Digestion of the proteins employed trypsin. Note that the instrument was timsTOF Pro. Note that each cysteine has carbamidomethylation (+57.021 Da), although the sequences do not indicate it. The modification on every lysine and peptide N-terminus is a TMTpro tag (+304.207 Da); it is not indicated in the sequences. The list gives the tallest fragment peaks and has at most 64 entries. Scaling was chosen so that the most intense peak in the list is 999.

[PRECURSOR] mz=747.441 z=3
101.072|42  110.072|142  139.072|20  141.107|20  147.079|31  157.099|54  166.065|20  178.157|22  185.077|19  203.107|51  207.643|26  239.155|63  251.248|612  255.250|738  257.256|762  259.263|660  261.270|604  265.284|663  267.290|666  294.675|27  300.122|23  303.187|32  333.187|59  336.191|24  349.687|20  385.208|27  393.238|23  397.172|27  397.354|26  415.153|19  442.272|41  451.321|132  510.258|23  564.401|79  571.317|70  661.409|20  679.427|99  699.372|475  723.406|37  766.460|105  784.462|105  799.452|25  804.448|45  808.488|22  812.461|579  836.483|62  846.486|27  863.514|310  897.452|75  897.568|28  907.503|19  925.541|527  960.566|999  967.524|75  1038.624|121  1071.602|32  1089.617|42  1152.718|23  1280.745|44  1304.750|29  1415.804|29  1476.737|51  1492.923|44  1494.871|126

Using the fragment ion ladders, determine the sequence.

For the precursor at m/z 747.441 in charge state 3+, the neutral mass is 2239.301 Da.

The y ions, taken from the C-terminus, build up from water plus a proton (19.018):
y1 451.321: +432.303 = K(+304.21)
y2 564.401: +113.080 = L/I
y3 679.427: +115.026 = D
y4 766.460: +87.033 = S
y5 863.514: +97.054 = P
y6 960.566: +97.052 = P
y7 1089.617: +129.051 = E
Difference between MH+ and the last y ion: 1150.69 = a stretch of undetermined residues

Stepping through the b ions from the N-terminus, beginning from a proton (1.007):
b1 442.272: +441.265 = H with the terminal +304.21
b2 571.317: +129.045 = E
b3 699.372: +128.055 = Q
b4 812.461: +113.089 = L/I
b5 925.541: +113.080 = L/I
b6 1038.624: +113.083 = L/I
b8 1280.745: +242.121 = a gap that may be E + L/I, or N + Q (this step gives no order)

From b 1038.624, y 1089.617 and the neutral mass: 113.07 = L/I

The peptide that matches is HEQILILEPPSDLK, with a calculated mass of 2239.307 Da. Caveat: nothing in these steps tells L from I.

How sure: secure
Fragment ions: 101.072 is imm. Q, 110.072 is imm. H, 397.172 is internal PPSD, 442.272 is b1, 451.321 is y1, 510.258 is internal PPSDL, 564.401 is y2, 571.317 is b2, 679.427 is y3, 699.372 is b3, 766.460 is y4, 784.462 is a4, 812.461 is b4, 846.486 is y5-NH3, 863.514 is y5, 925.541 is b5, 960.566 is y6, 1038.624 is b6, 1071.602 is y7-H2O, 1089.617 is y7, 1280.745 is b8